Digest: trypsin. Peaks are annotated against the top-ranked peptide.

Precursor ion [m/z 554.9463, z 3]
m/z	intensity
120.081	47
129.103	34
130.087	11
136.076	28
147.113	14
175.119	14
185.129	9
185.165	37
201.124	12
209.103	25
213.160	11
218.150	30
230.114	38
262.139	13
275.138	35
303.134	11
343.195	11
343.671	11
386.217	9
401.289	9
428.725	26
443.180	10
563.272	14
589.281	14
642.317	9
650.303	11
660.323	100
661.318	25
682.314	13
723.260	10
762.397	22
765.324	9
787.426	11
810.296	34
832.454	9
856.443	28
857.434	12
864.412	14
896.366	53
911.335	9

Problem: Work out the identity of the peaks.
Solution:
* 147.113 = y1
* 218.150 = y2
* 563.272 = y5
* 660.323 = y6
* 864.412 = y8
* 589.281 = b6
* 343.671 = b7++
* 856.443 = b9
* 428.725 = b9++
* 129.103 = y1-H2O
* 130.087 = y1-NH3
* 201.124 = y2-NH3
* 642.317 = y6-H2O
* 443.180 = internal PTED
* 120.081 = immonium F

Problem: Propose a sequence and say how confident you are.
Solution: SGLHHGPIGFPTEDAK
Probability: 99%

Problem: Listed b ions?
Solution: b6, b7 and b9.